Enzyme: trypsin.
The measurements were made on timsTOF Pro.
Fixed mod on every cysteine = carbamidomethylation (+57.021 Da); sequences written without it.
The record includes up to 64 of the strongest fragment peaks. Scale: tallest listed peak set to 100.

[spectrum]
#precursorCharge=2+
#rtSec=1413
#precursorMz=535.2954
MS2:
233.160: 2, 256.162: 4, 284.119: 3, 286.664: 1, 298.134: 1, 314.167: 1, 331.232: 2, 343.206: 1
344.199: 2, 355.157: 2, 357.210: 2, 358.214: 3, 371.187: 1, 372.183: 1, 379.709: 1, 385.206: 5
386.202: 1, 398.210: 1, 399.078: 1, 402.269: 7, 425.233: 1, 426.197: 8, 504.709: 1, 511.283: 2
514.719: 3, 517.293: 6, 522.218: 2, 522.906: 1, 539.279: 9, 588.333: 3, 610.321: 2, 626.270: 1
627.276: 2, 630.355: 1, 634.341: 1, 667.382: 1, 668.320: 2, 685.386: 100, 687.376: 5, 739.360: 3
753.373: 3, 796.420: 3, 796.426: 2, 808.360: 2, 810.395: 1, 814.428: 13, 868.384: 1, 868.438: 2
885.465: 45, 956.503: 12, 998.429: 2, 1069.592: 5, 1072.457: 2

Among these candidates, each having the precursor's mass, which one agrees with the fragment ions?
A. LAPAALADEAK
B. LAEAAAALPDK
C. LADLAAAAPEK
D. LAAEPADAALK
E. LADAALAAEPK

D, which is LAAEPADAALK. Compare the matched b and y ions: 2 for A, 5 for B, 2 for C, 13 for D and 3 for E.

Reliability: 99%
Assigned peaks: y7 (685.39) | y9 (885.47) | y8 (814.43) | y10 (956.50) | internal PADAAL (539.28) | internal PADAA (426.20) | y4 (402.27) | y5 (517.29) | b4 (385.21) | b3 (256.16) | y6 (588.33) | b8 (739.36) | y8-18 (796.42) | a4 (357.21) | internal PADA (355.16) | y3 (331.23) | y9-17 (868.44) | b7 (668.32) | b9 (810.40) | y7-18 (667.38)